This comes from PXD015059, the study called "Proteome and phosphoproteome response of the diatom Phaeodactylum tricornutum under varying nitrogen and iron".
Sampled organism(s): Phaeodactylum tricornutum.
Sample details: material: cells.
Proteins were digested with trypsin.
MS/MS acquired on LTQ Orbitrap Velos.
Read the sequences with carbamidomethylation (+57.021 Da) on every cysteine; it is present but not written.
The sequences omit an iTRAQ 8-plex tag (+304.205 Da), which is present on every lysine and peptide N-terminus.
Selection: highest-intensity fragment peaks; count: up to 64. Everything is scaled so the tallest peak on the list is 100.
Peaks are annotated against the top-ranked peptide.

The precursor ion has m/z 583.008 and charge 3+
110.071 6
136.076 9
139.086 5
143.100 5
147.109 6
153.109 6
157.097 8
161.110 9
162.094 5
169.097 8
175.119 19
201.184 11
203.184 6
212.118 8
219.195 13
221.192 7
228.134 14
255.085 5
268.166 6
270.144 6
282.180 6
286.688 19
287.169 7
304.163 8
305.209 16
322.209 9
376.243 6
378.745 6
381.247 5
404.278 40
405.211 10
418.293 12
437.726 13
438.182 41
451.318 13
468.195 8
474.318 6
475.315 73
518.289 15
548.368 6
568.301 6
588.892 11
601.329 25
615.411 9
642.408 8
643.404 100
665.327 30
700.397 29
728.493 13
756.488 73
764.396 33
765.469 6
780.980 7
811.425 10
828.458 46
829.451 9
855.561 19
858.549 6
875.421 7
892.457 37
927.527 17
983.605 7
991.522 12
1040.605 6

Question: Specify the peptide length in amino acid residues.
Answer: 13 residues in total.

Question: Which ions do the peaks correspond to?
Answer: 643.40 is b4 | 475.32 is b2 | 756.49 is b5 | 828.46 is y7-CH4SO | 404.28 is b1 | 892.46 is y7 | 764.40 is y6 | 665.33 is y5 | 700.40 is y6-CH4SO | 601.33 is y5-CH4SO | 175.12 is y1 | 855.56 is b6 | 927.53 is y8-CH4SO | 518.29 is y4 | 228.13 is int(VQ) | 728.49 is a5 | 437.73 is y7-H2O 2+ | 991.52 is y8 | 405.21 is y3 | 615.41 is a4 | 169.10 is int(AP) | 304.16 is y2 | 875.42 is y7-NH3 | 983.61 is b7 | 282.18 is int(PAL) | 1040.61 is y9-CH4SO | 381.25 is int(PALV)

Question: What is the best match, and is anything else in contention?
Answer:
1. VAPALVQVM(ox)LTER (confidence 99%)

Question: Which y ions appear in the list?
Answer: y1, y2, y3, y4, y5, y6, y7 and y8.

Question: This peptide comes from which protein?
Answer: Uncharacterized protein (PHATRDRAFT_48468, B7G789), residues 371 to 383.

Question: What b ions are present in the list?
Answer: b1, b2, b4, b5, b6 and b7.